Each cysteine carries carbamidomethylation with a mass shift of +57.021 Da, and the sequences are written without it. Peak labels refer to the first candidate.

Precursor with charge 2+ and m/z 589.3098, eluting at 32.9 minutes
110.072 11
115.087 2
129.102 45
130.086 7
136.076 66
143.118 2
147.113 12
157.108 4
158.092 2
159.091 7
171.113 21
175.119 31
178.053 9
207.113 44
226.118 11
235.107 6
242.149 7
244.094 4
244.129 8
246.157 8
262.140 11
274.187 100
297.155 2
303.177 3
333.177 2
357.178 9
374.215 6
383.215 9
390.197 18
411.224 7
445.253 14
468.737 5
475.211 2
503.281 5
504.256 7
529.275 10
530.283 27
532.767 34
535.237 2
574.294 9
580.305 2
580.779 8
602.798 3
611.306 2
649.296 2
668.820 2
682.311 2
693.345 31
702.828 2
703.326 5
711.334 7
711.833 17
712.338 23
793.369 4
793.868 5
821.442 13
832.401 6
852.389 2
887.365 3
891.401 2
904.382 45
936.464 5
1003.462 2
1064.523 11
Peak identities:
136.08: Imm-Y
532.77: y9^2+
693.35: y5
175.12: y1
530.28: y4
171.11: b2
821.44: y6
110.07: Imm-H
1064.52: y9
383.22: y3
357.18: b4
246.16: y2
242.15: b3
411.22: y6^2+
504.26: y8^2+
468.74: y7^2+
936.46: y7
157.11: y1-H2O
244.09: int. GAD
143.12: a2
580.31: precursor-H2O^2+
158.09: y1-NH3
Peptide candidates:
#1 IGADKYFHAR, probability 99%
Formula: C54H80N16O14 | Calculated mass: 1176.6040 Da | Explained intensity: 40% | Backbone bonds with an ion: 9 of 9 | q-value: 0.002 | Residues the ladder does not order: none

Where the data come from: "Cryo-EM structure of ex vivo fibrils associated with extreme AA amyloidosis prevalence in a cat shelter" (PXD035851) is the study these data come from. Material from Felis catus was analysed. AA amyloid fibrils were extracted post-mortem from the kidney of a domestic short hair cat that died of renal failure in a shelter with high AA amyloidosis prevalence. The fibril extract was analysed by cryo-EM for structure and by LC-MS/MS to identify the fibril protein (serum amyloid A). There is a single proteomics run and no comparison groups. The sample: strain: domestic short hair; material: kidney; health: AA amyloidosis with renal failure; setting: animal shelter. Proteins were cut into peptides with trypsin. Which instrument and fragmentation? Q Exactive and HCD.